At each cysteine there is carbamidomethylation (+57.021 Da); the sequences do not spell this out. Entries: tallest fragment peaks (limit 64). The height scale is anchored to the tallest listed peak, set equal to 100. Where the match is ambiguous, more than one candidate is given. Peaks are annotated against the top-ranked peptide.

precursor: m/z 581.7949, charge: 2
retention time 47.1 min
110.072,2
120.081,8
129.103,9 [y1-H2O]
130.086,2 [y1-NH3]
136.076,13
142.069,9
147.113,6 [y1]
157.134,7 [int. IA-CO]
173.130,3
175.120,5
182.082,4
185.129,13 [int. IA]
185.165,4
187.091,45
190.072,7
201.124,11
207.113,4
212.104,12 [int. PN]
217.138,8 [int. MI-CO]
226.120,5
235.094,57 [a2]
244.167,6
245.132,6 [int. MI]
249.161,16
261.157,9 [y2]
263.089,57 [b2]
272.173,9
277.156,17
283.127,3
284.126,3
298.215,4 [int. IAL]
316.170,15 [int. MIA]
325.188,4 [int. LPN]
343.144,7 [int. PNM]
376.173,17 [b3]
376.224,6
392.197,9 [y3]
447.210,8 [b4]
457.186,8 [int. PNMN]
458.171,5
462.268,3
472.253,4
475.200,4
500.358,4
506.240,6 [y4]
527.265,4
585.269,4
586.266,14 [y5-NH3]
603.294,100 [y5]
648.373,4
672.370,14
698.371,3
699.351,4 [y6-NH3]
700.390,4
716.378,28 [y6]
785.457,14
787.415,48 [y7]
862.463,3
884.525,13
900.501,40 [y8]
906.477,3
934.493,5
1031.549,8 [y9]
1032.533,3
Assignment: MMIALPNMNK (confidence 99%)
PTMs: none; Molecular formula: C49H87N13O13S3; Theoretical neutral mass: 1161.5708 Da; Cleavages seen: 9 of 9; Protein's organism: Homo sapiens; Precursor neutral mass: 1161.575 Da

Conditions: The sample originates from Homo sapiens. Fragmentation mode: HCD.